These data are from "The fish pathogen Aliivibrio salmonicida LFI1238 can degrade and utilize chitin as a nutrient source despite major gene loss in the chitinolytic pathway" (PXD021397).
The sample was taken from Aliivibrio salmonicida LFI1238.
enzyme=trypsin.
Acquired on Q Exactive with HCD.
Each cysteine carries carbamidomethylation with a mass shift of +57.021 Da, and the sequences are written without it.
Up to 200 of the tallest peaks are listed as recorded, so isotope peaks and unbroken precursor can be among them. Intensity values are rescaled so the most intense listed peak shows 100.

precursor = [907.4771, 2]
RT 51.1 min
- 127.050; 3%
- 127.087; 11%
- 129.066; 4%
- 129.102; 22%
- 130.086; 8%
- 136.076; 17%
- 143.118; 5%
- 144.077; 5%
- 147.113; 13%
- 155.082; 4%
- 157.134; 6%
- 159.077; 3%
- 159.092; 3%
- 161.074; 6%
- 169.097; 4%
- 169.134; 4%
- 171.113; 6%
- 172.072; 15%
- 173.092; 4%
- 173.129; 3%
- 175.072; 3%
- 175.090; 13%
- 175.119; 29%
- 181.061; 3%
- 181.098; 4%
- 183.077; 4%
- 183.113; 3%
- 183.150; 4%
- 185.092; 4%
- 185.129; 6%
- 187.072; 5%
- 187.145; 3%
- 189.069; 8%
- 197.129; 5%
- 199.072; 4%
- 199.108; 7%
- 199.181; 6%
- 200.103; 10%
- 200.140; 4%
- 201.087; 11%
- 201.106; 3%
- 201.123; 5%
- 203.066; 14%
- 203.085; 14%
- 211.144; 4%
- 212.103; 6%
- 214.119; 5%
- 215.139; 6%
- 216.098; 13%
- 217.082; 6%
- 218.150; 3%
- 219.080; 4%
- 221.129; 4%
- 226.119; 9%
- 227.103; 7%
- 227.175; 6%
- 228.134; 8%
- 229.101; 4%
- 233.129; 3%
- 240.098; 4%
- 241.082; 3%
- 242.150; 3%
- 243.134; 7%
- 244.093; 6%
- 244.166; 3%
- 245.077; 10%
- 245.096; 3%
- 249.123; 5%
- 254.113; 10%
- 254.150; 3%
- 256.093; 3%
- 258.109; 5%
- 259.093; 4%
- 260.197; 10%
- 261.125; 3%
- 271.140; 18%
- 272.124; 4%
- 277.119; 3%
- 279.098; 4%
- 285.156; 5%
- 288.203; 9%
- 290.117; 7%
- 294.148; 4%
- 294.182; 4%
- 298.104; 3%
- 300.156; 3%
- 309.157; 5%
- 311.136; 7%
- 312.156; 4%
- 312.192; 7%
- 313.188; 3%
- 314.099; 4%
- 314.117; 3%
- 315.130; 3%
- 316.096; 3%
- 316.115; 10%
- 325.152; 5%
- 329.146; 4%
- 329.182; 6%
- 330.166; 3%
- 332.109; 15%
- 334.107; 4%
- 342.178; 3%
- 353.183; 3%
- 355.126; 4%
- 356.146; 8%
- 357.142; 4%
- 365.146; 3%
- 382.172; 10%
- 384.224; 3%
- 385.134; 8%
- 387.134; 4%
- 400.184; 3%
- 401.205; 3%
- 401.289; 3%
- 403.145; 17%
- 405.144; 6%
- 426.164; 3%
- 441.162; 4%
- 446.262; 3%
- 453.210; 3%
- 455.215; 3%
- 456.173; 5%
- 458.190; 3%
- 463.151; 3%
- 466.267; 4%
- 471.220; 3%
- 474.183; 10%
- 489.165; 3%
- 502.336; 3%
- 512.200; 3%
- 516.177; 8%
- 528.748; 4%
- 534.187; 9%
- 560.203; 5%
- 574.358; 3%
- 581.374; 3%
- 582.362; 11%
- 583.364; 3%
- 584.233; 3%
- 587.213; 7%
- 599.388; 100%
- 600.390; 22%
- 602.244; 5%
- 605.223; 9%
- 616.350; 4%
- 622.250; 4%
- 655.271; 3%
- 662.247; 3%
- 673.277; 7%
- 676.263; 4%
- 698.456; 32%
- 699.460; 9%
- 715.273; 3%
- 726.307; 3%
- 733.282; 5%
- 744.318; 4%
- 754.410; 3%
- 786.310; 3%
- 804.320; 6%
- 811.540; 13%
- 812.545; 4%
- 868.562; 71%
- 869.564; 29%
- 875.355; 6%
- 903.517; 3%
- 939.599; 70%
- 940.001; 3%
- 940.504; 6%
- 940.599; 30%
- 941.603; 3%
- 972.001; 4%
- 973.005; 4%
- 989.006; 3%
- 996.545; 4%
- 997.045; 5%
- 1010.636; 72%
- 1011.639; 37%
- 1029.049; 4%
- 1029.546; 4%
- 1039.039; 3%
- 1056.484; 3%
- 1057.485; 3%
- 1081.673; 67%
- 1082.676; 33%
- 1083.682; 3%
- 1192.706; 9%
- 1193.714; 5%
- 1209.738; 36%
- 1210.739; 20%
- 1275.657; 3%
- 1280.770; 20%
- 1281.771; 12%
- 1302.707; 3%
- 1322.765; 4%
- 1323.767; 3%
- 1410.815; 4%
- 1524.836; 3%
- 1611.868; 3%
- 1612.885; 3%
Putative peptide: AMSDEAQAAAGLVPTLLR 0.99
Mods: none; Molecular formula: C77H132N22O26S; Calculated mass: 1812.9404 Da; Precursor mass error: -0.4 ppm; Explained intensity: 67%; Observed mass: 1812.940 Da; Order not shown by the fragments: A1-M2
Matched peaks:
mz,ion
599.388,y_5
1010.636,y_10
868.562,y_8
939.599,y_9
1081.673,y_11
1011.639,y_10 isotope
1209.738,y_12
1082.676,y_11 isotope
698.456,y_6
940.599,y_9 isotope
869.564,y_8 isotope
175.119,y_1
600.390,y_5 isotope
1210.739,y_12 isotope
1280.770,y_13
271.140,internal AQA
403.145,internal SDEA
332.109,internal SDE
203.085,b_2
203.066,internal SD
811.540,y_7
175.090,a_2
1281.771,y_13 isotope
201.087,internal EA
582.362,y_5-NH3
316.115,internal DEA
200.103,internal AQ
245.077,internal DE
605.223,b_6
699.460,y_6 isotope
1192.706,y_12-NH3
534.187,b_5
288.203,y_2
516.177,b_5-H2O
587.213,b_6-H2O
290.117,b_3
311.136,internal EAQ-H2O
199.108,internal PT
312.192,internal PTL
227.175,internal LL
804.320,b_8
171.113,internal GL
215.139,internal TL
199.181,internal LL-CO
875.355,b_9
217.082,internal DE-CO
405.144,b_4
197.129,internal VP
143.118,internal GL-CO
1193.714,y_12-NH3 isotope
733.282,b_7
214.119,internal AAA
334.107,internal MSD
387.134,b_4-H2O
812.545,y_7 isotope
173.092,internal EA-CO
314.099,internal SDE-H2O
329.146,internal EAQ
294.182,internal PTL-H2O
129.066,internal AG
169.134,internal VP-CO
183.077,internal EA-H2O
181.098,internal PT-H2O
219.080,internal MS
342.178,internal AQAA
1612.885,y_16 isotope
400.184,internal EAQA
463.151,internal MSDE
298.104,internal DEA-H2O
187.145,internal TL-CO
754.410,y_15-NH3++
313.188,internal AAGL
316.096,internal MSD-H2O
201.106,internal AQ isotope
1083.682,y_11 2nd isotope
583.364,y_5-NH3 isotope
1524.836,y_15
941.603,y_9 2nd isotope
401.289,y_3
1611.868,y_16
581.374,y_5-H2O
242.150,internal AGL
175.072,internal SD-CO
715.273,b_7-H2O
786.310,b_8-H2O
502.336,y_4